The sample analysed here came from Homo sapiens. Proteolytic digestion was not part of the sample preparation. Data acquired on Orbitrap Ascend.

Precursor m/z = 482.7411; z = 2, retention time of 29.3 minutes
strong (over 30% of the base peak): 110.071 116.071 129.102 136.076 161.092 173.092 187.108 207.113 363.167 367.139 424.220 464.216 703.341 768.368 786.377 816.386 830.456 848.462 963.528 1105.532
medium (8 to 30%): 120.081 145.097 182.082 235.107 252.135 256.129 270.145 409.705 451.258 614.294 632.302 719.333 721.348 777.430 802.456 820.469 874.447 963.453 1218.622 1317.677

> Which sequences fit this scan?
{"YAQPATATAA": "very strong"}

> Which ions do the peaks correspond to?
y2 (161.092); b2 (235.107); b3 (363.167); b6 (632.302); b7 (703.341); b6-H2O (614.294); b8-H2O (786.377); a2 (207.113); internal PAT-H2O (252.135); internal PAT (270.145); Y immonium (136.076)

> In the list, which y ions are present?
y2.

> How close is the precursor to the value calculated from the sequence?
The expected m/z is 482.7404, making the error +1.5 ppm.

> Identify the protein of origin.
RNA binding protein fox-1 homolog 2 (RBFOX2, O43251), residues 330 to 339.

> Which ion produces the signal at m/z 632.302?
The peak at m/z 632.302 is b6: the first 6 residues (YAQPAT), charge 1+.